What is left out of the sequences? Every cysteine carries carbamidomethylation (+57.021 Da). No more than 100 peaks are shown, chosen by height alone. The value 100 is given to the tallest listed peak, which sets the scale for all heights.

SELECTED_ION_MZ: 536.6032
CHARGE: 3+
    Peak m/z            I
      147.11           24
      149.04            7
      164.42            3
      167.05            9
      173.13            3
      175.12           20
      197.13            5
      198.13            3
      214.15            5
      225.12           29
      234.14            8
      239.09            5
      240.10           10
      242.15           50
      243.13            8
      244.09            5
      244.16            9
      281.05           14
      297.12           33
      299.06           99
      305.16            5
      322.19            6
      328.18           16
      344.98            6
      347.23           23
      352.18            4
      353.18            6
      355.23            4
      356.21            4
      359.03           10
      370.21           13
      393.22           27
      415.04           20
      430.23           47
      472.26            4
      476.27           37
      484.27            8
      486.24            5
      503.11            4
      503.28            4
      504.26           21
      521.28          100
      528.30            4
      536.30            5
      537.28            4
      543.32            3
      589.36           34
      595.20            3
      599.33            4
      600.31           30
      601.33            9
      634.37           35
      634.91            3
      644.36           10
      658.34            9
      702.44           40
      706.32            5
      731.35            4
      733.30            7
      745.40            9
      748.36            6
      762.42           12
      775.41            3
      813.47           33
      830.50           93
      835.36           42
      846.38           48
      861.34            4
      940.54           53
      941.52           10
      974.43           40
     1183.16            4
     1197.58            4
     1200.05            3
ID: LSRDQMDQIQAFR (prob. 0.99)
Modifications: none; Monoisotopic mass: 1606.7886 Da; Mass error: -0.5 ppm; Bonds covered: 8 of 12; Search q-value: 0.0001; Source protein: Serine/threonine-protein kinase PRP4 homolog (prpf-4, Q19727); Location: 732-744; Taxon: Caenorhabditis elegans; Observed mass: 1606.788 Da; Order not fixed by the main ion series: L1-Q5
Explained peaks: 173.13 is a2+, 175.12 is y1+, 305.16 is y2-NH3+, 322.19 is y2+, 370.21 is internal-QIQ, 393.22 is y3+, 430.23 is y7-H2O++, 503.28 is y4-H2O+, 504.26 is y4-NH3+, 521.28 is y4+, 600.31 is b5+, 634.37 is y5+, 731.35 is b6+, 745.40 is y6-NH3+, 762.42 is y6+, 846.38 is b7+, 974.43 is b8+, 1197.58 is b10-H2O+

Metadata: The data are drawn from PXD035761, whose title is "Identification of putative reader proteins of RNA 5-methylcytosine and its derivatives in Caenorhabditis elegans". The sample originates from Caenorhabditis elegans. Sample details: material: whole worm lysate, RNA bait pulldown; time: gravid adult; medium: NGM plates with E. coli HB101. The sample was digested using trypsin. Instrument used: Q Exactive. These are deconvoluted peaks, so an ion of higher charge, the precursor included, can appear at its 1+ m/z.